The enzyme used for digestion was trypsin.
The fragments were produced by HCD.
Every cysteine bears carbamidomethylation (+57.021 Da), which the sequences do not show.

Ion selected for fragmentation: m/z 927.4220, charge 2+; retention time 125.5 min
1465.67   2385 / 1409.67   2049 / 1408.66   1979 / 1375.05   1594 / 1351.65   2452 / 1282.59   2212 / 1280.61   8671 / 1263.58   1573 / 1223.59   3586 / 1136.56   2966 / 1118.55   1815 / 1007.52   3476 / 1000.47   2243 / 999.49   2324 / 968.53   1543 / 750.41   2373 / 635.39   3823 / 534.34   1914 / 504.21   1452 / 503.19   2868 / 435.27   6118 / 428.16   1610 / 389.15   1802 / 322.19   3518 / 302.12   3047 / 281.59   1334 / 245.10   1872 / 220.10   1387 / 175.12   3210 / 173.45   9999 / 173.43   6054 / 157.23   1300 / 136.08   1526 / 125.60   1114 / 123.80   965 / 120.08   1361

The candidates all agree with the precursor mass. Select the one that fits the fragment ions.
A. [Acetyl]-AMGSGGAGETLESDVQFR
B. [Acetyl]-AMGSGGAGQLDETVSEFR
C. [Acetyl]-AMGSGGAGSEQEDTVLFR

C, namely [Acetyl]-AMGSGGAGSEQEDTVLFR.

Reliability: 0.99
Peak identities: imm(F) (120.08); y(1) (175.12); b(2) (245.10); b(3) (302.12); y(2) (322.19); b(4) (389.15); b(5)-H2O (428.16); y(3) (435.27); b(6) (503.19); y(4) (534.34); y(5) (635.39); y(6) (750.41); y(8) (1007.52); y(9)-H2O (1118.55); y(9) (1136.56); y(10) (1223.59); y(11)-NH3 (1263.58); y(11) (1280.61); y(12) (1351.65); y(13) (1408.66); y(13) isotope (1409.67); y(14) (1465.67)